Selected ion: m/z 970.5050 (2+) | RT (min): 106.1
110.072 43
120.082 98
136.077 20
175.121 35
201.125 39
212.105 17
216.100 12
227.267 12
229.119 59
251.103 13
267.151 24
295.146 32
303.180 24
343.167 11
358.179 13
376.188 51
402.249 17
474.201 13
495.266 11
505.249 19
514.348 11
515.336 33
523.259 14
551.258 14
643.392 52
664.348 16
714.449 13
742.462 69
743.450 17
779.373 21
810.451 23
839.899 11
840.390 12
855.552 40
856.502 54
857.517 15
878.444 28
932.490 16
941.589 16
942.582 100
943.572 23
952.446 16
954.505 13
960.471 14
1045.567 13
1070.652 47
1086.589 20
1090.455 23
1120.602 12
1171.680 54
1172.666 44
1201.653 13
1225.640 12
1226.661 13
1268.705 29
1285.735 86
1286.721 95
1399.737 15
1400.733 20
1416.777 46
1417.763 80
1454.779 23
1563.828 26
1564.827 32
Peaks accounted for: y1 (175.12) | y2 (303.18) | y3 (402.25) | y4 (515.34) | y5 (643.39) | y6 (742.46) | y7 (855.55) | y8 (942.58) | y9 (1070.65) | y10 (1171.68) | y11 (1286.72) | y12 (1417.76) | y13 (1564.83) | b2 (229.12) | b3 (376.19) | b4 (523.26) | y11-H2O (1268.71) | y12-H2O (1399.74) | y12-NH3 (1400.73) | b3-H2O (358.18) | b4-H2O (505.25) | a2 (201.13) | a4 (495.27) | internal QS (216.10) | internal FF-CO (267.15) | internal FF (295.15) | imm. F (120.08)
Candidates, best first:
1) EVFFMN[Deamidated]TQSIVQLVQR [90%]
Chemical formula: C87H138N22O26S
Calculated monoisotopic mass: 1938.9873 Da
Backbone bonds with an ion: 14 of 15
Source protein: Acetyl-CoA carboxylase 1 (ACACA, Q13085)
Order taken from the database: E1-V2

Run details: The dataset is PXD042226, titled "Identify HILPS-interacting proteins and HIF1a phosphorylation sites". The material is from Homo sapiens. The sample: material: RNA pull-down eluate; treatment: bait: biotinylated antisense HILPS RNA (control). The protease here was trypsin. The peptide ions were fragmented by HCD; the mass spectrometer was Q Exactive.